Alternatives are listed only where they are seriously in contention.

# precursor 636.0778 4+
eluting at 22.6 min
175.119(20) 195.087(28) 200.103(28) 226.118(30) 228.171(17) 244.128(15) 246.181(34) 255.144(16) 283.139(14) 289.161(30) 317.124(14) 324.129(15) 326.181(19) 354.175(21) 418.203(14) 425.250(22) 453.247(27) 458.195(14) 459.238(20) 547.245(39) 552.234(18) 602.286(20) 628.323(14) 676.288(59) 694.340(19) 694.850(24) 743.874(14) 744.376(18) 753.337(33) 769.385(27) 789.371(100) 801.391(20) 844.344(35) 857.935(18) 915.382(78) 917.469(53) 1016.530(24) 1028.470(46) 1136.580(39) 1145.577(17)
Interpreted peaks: [(789.371, "y(6)+"), (676.288, "y(5)+"), (917.469, "y(7)+"), (547.245, "y(4)+"), (289.161, "y(2)+"), (200.103, "internal GAA"), (453.247, "b(5)-NH3+"), (1016.530, "y(8)+"), (354.175, "b(4)-NH3+"), (175.119, "y(1)+"), (459.238, "y(7)++"), (801.391, "y(14)++"), (694.340, "y(12)++"), (857.935, "y(15)++"), (744.376, "y(13)++ 13C"), (1145.577, "y(9)+"), (228.171, "internal VK"), (418.203, "y(3)+"), (743.874, "y(13)++"), (283.139, "b(3)-NH3+")]
Interpretation: (carb)-KGAAVDGGKLDVGNAEVKLEEENR (firm)
Modified residues: carbamylation on the N-terminus | Chemical formula: C105H177N33O40 | Calculated mass: 2540.2831 Da | Precursor mass error: -0.4 ppm | Intensity explained: 51% | From protein: B-cell receptor-associated protein 31 (BCAP31, P51572) | Measured neutral mass: 2540.282 Da | Order taken from the database: K1-K9, G13-A15

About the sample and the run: The sample comes from Homo sapiens. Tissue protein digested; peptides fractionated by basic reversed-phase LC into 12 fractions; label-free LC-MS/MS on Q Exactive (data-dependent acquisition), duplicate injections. The sample: material: lung tissue; clinical group: lung squamous cell carcinoma tumor; method: label-free LC-MS/MS, Q Exactive, basic reversed-phase fractionation; fraction: bRPLC fraction 05. Protein digestion was performed with trypsin. Ions fragmented via HCD.